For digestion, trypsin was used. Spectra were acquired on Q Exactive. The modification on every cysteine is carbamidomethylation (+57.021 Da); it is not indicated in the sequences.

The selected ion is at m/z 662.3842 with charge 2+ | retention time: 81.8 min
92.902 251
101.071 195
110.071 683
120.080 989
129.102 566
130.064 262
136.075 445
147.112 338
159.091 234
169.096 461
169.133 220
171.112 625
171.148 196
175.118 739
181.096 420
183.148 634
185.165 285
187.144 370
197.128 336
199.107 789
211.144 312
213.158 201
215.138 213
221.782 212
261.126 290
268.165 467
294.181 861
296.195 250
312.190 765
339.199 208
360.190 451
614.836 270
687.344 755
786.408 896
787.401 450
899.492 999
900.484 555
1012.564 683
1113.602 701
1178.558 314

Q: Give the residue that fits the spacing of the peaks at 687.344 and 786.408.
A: That is a gap of 99.064, so it matches valine (V) (residue mass 99.068).

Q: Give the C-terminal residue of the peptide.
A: It is arginine (R).

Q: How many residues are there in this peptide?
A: Residues: 11.

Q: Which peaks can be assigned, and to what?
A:
- y1, 175.118
- y5, 687.344
- y6, 786.408
- y7, 899.492
- b2, 211.144
- b3, 312.190
- b3-18, 294.181
- a2, 183.148
- internal-PT-28, 171.112
- internal-PT-18, 181.096
- internal-LV-28, 185.165
- internal-TI-28, 187.144
- internal-TI-18, 197.128
- internal-PT, 199.107
- internal-LV, 213.158
- internal-TI, 215.138
- imm F, 120.080
- imm Y, 136.075

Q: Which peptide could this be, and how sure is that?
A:
1. IPTILVTTFYR 0.99